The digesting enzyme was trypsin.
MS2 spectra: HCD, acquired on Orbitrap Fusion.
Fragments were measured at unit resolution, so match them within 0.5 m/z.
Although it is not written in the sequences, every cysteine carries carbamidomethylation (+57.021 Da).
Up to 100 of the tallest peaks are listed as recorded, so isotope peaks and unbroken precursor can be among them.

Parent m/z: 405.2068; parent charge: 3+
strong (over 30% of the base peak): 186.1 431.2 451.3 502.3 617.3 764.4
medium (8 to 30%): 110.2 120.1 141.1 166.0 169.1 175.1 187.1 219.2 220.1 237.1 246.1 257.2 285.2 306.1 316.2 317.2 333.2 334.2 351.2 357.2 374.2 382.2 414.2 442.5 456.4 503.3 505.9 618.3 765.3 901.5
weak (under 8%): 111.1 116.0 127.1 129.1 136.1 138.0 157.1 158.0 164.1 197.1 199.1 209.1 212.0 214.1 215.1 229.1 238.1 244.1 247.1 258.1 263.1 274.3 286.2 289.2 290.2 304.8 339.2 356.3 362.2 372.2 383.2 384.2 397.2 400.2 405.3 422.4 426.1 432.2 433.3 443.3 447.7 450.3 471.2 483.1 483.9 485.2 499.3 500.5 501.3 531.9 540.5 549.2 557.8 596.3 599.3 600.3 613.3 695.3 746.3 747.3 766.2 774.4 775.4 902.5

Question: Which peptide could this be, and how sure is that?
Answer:
#1 VNVHFDAGQAR, probability 0.99

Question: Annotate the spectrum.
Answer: y7 = 764.4, y5 = 502.3, y8^2+ = 451.3, y6 = 617.3, a2 = 186.1, y4 = 431.2, y7 13C = 765.3, Imm-H = 110.2, y1 = 175.1, a3 = 285.2, y8 = 901.5, Imm-F = 120.1, y2 = 246.1, y6 13C = 618.3, y5 13C = 503.3, y3 = 374.2, b2-NH3 = 197.1, b2 = 214.1, y8 13C = 902.5, y10^2+ = 557.8, y3-H2O = 356.3, b4 = 450.3

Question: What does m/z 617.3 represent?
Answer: The ion observed at m/z 617.3 is y6. It represents the last 6 residues (DAGQAR), charge 1+.

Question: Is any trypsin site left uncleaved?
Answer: Missed cleavages: none.

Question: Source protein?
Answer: Lipoprotein (NS319_16735, A0A147HSK8, Sphingomonas sanguinis), residues 127 to 137; number of other genes with the same peptide: 4.

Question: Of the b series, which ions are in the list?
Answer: b2 and b4.